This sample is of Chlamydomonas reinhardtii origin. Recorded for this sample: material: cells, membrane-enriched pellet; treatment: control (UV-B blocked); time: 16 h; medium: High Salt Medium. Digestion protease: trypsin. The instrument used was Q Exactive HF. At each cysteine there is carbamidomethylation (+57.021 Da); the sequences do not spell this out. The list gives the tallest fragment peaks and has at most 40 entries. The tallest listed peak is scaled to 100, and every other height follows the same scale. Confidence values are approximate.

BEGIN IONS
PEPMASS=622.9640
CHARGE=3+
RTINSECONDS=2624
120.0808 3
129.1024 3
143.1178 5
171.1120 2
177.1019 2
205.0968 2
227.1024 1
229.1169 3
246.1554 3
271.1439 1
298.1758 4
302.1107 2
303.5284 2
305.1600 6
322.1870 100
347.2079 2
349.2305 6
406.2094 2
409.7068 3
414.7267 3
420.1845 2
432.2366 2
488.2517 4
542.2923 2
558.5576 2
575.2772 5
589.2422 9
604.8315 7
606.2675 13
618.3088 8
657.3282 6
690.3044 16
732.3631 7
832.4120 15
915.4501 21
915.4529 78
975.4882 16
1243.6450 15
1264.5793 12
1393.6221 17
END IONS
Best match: GLGFVEFSDPKDAEEAR
Probability: 90%
Mods: none | Molecular formula: C82H123N21O29 | Monoisotopic mass: 1865.8796 Da | Precursor error: -5.0 ppm | Cleavages seen: 8 of 16 | From protein: RRM domain-containing protein (CHLRE_01g038650v5, A0A2K3E780) | Position in protein: 72-88 | Species: Chlamydomonas reinhardtii | Observed mass: 1865.870 Da | Order taken from the database: G1-L2, G3-V5, F7-D9, A13-E15, A16-R17
Annotated peaks:
ion	m/z
y8	915.4529
y12	1393.6221
y6	690.3044
y11	1264.5793
a2	143.1178
y5	575.2772
y7(2+)	409.7068
imm. F	120.0808
y2	246.1554
b2	171.1120